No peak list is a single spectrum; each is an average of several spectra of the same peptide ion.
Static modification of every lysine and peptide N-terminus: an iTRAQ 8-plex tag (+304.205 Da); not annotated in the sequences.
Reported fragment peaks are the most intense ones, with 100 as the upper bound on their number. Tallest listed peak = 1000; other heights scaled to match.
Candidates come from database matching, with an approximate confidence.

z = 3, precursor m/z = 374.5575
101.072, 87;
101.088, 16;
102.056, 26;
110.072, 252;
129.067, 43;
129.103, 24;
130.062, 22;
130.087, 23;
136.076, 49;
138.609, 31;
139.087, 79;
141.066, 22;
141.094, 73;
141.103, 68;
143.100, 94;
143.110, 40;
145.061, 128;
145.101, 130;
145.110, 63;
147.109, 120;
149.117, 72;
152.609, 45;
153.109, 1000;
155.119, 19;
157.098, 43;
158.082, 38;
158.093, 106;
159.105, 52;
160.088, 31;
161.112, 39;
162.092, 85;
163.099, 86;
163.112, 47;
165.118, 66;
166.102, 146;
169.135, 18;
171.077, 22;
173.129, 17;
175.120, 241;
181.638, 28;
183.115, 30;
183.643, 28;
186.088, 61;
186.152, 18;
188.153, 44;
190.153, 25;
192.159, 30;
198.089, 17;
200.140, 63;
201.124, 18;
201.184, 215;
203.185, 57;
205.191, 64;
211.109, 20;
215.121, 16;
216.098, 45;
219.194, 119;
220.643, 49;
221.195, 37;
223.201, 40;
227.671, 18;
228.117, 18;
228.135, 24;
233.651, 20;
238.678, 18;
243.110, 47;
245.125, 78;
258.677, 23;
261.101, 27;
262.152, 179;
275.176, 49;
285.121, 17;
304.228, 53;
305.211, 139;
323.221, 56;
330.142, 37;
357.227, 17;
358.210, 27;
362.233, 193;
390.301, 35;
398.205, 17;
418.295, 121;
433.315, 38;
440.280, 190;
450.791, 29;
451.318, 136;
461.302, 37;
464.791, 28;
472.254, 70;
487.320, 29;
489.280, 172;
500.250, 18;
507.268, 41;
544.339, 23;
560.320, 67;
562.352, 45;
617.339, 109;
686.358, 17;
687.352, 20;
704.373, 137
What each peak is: 175.120 [y1] | 262.152 [y2] | 489.280 [y4] | 305.211 [intact tag] | 704.373 [y7] | 418.295 [b1] | 617.339 [y6] | 158.093 [y1-NH3] | 245.125 [y2-NH3] | 472.254 [y4-NH3] | 560.320 [y5] | 243.110 [internal-GAN] | 562.352 [b3] | 216.098 [internal-SGA] | 330.142 [internal-SGAN] | 390.301 [a1] | 487.320 [b2-H2O] | 358.210 [y3-NH3] | 544.339 [b3-H2O] | 687.352 [y7-NH3] | 198.089 [internal-SGA-H2O] | 686.358 [y7-H2O] | 357.227 [y3-H2O]
ID: ISGANLSR (0.99)
Modifications: only the fixed ones | Elemental formula: C40[13C]7H84N15[15N]O15 | Monoisotopic mass: 1120.6507 Da | Matched intensity: 25% | Protein match: Dihydrolipoyllysine-residue acetyltransferase component of pyruvate dehydrogenase complex (aceF, P06959) | Position in protein: 411-418 | Order not fixed by the main ion series: N5-L6

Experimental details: Organism(s): Escherichia coli. These are HCD spectra.